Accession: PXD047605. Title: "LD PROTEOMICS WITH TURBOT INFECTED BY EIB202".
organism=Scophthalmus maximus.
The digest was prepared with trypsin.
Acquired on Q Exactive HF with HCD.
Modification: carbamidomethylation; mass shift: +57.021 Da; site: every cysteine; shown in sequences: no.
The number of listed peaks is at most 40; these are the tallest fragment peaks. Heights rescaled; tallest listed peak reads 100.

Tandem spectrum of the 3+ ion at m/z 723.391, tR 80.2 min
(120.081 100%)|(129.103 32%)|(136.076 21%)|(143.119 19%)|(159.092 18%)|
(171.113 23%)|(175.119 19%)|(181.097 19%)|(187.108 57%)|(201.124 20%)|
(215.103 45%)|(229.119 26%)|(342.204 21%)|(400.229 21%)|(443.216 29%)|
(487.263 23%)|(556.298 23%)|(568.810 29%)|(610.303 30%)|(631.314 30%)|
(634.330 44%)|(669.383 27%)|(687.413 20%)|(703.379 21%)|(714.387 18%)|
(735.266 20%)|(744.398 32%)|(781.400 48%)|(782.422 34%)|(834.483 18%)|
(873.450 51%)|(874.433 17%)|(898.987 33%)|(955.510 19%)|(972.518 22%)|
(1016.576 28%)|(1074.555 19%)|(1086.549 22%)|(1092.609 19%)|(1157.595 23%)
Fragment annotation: [(631.314, "y5"), (744.398, "y6 +L"), (873.450, "y7 +E"), (972.518, "y8 +V"), (1086.549, "y9 +N"), (1157.595, "y10 +A"), (215.103, "b2 +DV"), (443.216, "b4 +VE"), (556.298, "b5 +L"), (669.383, "b6 +L"), (129.103, "y1-H2O"), (634.330, "y11-H2O++"), (187.108, "a2"), (342.204, "internal-VEL")]
Sequences that fit:
- DVVELLLTQANVELNQQNK	99%
Modified residues: none; Chemical formula: C93H158N26O33; Calculated monoisotopic mass: 2167.1485 Da; Bond coverage: 10 of 18; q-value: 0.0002; Precursor neutral mass: 2167.151 Da; Order not fixed by the main ion series: D1-V2, V3-E4, L7-Q9, N15-K19